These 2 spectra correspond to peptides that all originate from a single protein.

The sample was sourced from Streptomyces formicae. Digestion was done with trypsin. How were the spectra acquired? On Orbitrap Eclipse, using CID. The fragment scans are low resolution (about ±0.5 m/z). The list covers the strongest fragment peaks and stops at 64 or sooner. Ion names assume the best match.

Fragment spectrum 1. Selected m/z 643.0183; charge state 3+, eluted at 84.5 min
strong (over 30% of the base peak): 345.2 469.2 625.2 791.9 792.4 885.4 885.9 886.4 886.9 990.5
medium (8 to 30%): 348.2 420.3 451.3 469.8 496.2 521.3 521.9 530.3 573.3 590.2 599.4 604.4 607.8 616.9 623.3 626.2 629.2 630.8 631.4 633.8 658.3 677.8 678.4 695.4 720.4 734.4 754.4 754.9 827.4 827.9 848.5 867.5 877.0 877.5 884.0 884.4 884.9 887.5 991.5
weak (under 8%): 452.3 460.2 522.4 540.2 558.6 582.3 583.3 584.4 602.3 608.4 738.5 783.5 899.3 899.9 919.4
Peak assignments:
345.2: y3 +AVR
573.3: y5 +ID
720.4: y6 +F
848.5: y7 +Q
990.5: y9 +AA
754.4: y13²⁺
420.3: b1 +[TMTpro]-D
469.2: b5²⁺
540.2: b7²⁺ +AA
604.4: b8²⁺ +Q
677.8: b9²⁺ +F
734.4: b10²⁺ +I
791.9: b11²⁺ +D
827.4: b12²⁺ +A
877.0: b13²⁺ +V
658.3: b3-NH3
991.5: y9 M+1
Hits:
1. [TMTpro]-DRVFDAAQFIDAVR (confidence 99%)

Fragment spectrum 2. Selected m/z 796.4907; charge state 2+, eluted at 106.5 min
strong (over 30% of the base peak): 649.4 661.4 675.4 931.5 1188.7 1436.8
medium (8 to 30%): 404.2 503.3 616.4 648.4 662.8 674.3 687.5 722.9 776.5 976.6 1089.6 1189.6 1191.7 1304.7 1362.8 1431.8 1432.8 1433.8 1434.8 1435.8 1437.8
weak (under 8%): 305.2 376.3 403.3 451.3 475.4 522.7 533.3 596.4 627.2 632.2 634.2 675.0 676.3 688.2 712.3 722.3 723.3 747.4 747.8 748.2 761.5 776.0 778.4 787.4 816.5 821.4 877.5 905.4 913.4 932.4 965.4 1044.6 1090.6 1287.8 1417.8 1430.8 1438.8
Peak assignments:
661.4: y5
776.5: y6 +D
905.4: y7 +E
976.6: y8 +A
1089.6: y9 +L
1188.7: y10 +V
404.2: b1 +[TMTpro]-V
503.3: b2 +V
616.4: b3 +L
687.5: b4 +A
816.5: b5 +E
931.5: b6 +D
1044.6: b7 +L
1191.7: b8 +F
1304.7: b9 +L
1417.8: b10 +L
1287.8: b9-NH3
376.3: a1
475.4: a2
932.4: b6 M+1
1090.6: y9 M+1
1189.6: y10 M+1
Hits:
1. [TMTpro]-VVLAEDLFLLR (confidence 99%)

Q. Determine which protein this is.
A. Putative two-component system response regulator (KY5_2211, A0A291Q682).

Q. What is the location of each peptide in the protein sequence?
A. VVLAEDLFLLR (3-13), DRVFDAAQFIDAVR (108-121).

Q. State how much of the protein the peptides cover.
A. The sequence coverage is 25 of 216 residues, equal to 12%.